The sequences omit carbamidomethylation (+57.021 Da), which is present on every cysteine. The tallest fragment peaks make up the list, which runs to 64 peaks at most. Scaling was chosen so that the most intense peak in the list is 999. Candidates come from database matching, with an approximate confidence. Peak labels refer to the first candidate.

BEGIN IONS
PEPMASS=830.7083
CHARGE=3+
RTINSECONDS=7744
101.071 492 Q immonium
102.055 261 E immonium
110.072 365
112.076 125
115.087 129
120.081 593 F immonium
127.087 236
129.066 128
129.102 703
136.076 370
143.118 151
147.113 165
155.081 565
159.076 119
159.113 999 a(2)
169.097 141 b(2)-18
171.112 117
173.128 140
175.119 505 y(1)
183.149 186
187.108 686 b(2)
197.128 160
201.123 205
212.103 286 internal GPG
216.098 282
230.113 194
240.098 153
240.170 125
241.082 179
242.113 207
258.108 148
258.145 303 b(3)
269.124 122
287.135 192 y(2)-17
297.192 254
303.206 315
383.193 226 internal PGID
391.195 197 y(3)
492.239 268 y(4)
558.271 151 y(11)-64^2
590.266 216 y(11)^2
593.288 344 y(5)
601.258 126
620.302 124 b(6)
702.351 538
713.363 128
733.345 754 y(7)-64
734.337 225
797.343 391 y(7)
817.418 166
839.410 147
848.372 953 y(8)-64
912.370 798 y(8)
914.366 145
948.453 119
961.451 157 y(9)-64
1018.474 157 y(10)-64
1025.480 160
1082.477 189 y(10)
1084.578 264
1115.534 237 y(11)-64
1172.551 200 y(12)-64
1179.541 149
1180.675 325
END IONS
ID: SVASQFFTQEEGPGIDGM[Oxidation]TTSER
Probability correct: 0.99
Mods: oxidation on M18; Molecular formula: C104H160N28O41S; Mass error: +0.6 ppm; Matched intensity: 54%; Protein: Symplekin (SYMPK, Q92797); Organism: Homo sapiens; Observed mass: 2489.103 Da; Residues the ladder does not order: S1-V2, S4-F6, F7-G12, G14-I15, G17-M18, S21-E22

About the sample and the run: Sample source (organism): Homo sapiens. The sample: material: peripheral blood mononuclear cells; treatment: inflammatory stimulation; extract: nuclear proteins; method: Q Exactive LC-MS/MS. Digest: trypsin. Spectra were acquired by HCD fragmentation.